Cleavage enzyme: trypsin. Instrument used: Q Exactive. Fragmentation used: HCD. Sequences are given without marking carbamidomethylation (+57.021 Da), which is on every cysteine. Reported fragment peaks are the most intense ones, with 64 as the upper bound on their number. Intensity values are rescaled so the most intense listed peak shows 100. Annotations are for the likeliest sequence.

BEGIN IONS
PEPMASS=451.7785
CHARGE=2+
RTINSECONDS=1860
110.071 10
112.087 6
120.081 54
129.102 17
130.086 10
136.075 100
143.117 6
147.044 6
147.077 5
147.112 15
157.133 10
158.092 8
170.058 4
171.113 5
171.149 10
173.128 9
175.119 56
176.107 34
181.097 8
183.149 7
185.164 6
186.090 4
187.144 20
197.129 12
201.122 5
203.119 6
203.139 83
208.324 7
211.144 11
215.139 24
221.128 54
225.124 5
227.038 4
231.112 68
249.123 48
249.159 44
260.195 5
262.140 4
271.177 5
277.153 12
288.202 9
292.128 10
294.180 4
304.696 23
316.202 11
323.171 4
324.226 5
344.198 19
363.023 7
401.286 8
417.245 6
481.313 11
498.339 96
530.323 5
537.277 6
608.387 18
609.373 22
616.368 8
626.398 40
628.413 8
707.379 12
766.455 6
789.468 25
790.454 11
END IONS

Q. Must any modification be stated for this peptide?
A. No reportable modification.

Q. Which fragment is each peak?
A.
175.12 y1
288.20 y2
401.29 y3
498.34 y4
626.40 y5
277.15 b2
158.09 y1-NH3
271.18 y2-NH3
481.31 y4-NH3
609.37 y5-NH3
249.16 a2
324.23 int(PLL)
112.09 immonium R-NH3
136.08 immonium Y

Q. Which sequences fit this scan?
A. IYQPLLR (confident, 99%)

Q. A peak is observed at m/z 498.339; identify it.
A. The ion y4 accounts for m/z 498.339: the last 4 residues (PLLR), charge 1+.

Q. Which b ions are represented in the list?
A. b2.

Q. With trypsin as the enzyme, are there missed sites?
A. None were missed.